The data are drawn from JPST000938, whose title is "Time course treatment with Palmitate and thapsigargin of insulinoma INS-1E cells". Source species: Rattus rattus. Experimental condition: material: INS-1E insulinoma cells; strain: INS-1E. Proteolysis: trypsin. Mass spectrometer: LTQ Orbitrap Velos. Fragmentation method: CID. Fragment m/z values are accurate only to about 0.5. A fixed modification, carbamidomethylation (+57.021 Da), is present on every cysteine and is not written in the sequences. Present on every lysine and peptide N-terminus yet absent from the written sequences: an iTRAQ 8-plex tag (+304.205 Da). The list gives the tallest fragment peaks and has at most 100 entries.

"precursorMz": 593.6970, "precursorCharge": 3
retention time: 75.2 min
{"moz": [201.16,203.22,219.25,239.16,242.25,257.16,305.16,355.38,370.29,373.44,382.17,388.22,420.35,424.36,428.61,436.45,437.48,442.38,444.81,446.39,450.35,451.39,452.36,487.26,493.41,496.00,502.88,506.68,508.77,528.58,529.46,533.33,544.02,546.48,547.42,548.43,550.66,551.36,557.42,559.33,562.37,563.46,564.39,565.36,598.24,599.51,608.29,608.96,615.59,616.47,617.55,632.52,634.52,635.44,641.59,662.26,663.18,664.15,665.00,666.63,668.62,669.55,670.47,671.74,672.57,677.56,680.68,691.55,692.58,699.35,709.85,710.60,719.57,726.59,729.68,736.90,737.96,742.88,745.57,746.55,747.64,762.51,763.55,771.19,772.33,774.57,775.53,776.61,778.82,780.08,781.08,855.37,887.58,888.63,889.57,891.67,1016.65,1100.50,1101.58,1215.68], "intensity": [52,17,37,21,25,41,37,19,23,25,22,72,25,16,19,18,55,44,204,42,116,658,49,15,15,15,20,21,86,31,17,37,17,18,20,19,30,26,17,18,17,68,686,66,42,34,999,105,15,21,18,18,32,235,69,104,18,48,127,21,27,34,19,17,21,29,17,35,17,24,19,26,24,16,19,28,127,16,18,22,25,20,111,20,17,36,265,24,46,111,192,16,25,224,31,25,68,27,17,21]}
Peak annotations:
y1 +K: 451.39
y2 +L: 564.39
y3 +A: 635.44
y4 +Q: 763.55
y5 +Q: 891.67
y5 2+: 446.39
b1 +D: 420.35
b2 +L: 533.33
b4 +EL: 775.53
b5 +L: 888.63
b5 2+: 444.81
b6 +Q: 1016.65
b6 2+: 508.77
b8 +QA: 1215.68
b8 2+: 608.29
b9 2+ +L: 665.00
y2-NH3: 547.42
y4-NH3: 746.55
y1 13C: 452.36
y2 13C: 565.36
b4 13C: 776.61
b5 13C: 889.57
Interpretation: DLELLQQALK (0.99)
Theoretical neutral mass: 1778.0763 Da; Error: -4.0 ppm; Intensity explained: 60%; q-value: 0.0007